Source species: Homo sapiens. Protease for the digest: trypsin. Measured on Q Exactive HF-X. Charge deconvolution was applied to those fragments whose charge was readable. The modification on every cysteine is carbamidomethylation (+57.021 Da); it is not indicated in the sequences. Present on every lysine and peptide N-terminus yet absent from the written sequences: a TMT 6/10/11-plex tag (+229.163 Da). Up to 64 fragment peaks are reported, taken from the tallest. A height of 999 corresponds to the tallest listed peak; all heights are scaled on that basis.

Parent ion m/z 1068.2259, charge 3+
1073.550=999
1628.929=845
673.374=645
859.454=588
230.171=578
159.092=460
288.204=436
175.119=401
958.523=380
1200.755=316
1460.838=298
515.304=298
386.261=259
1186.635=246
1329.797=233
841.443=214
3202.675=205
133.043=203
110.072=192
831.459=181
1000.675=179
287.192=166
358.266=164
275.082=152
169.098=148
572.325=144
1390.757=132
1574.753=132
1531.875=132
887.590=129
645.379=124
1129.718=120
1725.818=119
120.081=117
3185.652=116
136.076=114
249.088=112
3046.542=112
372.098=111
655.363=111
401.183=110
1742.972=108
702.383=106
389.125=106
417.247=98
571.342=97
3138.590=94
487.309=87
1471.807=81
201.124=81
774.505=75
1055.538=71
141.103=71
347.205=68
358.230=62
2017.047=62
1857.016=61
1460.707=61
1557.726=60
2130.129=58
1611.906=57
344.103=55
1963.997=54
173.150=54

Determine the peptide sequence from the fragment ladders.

Precursor record: m/z 1068.2259 | charge 3+ | neutral mass 3201.656 Da.

y series, reading in from the C-terminus, initial value water plus a proton (19.018):
y1 175.119: +156.101 = R
y2 288.204: +113.085 = L/I
y3 417.247: +129.043 = E
y4 774.505: +357.258 = K(+229.16)
y5 887.590: +113.085 = L/I
y6 1000.675: +113.085 = L/I
y7 1129.718: +129.043 = E
y8 1200.755: +71.037 = A
y9 1329.797: +129.042 = E
y10 1460.838: +131.041 = M
y11 1531.875: +71.037 = A
y12 1628.929: +97.054 = P
y13 1742.972: +114.043 = N
y14 1857.016: +114.044 = N
y15 2017.047: +160.031 = C(+57.02)
y16 2130.129: +113.082 = L/I
Gap from the last y ion to MH+: 1072.53 = an open gap

Reading from the N-terminal end, the b series starts at a proton (1.007):
b1 287.192: +286.185 = G with the terminal +229.16
b2 386.261: +99.069 = V
b3 515.304: +129.043 = E
b4 572.325: +57.021 = G
b5 673.374: +101.049 = T
b6 859.454: +186.080 = W
b7 958.523: +99.069 = V
b8 1073.550: +115.027 = D
b9 1186.635: +113.085 = L/I
b11 1460.707: +274.072 = a gap (could be C(+57.02) + N, in either order)
b12 1574.753: +114.046 = N

The peptide in the match is GVEGTWVDICNNPAMEAEILKEIR, at 3201.657 Da by calculation. The masses do not tell L from I, so that choice is not read from the ladders.

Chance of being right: 99%
Annotation:
- 133.04: imm C(cam)
- 141.10: int. PA-CO
- 159.09: imm W
- 169.10: int. PA
- 175.12: y_1
- 230.17: intact tag
- 275.08: int. CN
- 287.19: b_1
- 288.20: y_2
- 358.27: a_2
- 386.26: b_2
- 389.13: int. CNN
- 401.18: int. WVD
- 417.25: y_3
- 487.31: a_3
- 515.30: b_3
- 572.33: b_4
- 645.38: a_5
- 655.36: b_5-H2O
- 673.37: b_5
- 774.51: y_4
- 831.46: a_6
- 841.44: b_6-H2O
- 859.45: b_6
- 887.59: y_5
- 958.52: b_7
- 1000.68: y_6
- 1055.54: b_8-H2O
- 1073.55: b_8
- 1129.72: y_7
- 1186.64: b_9
- 1200.76: y_8
- 1329.80: y_9
- 1460.71: b_11
- 1460.84: y_10
- 1531.88: y_11
- 1557.73: b_12-NH3
- 1574.75: b_12
- 1611.91: y_12-NH3
- 1628.93: y_12
- 1725.82: b_14-NH3
- 1742.97: y_13
- 1857.02: y_14
- 2017.05: y_15
- 2130.13: y_16
- 3202.68: prec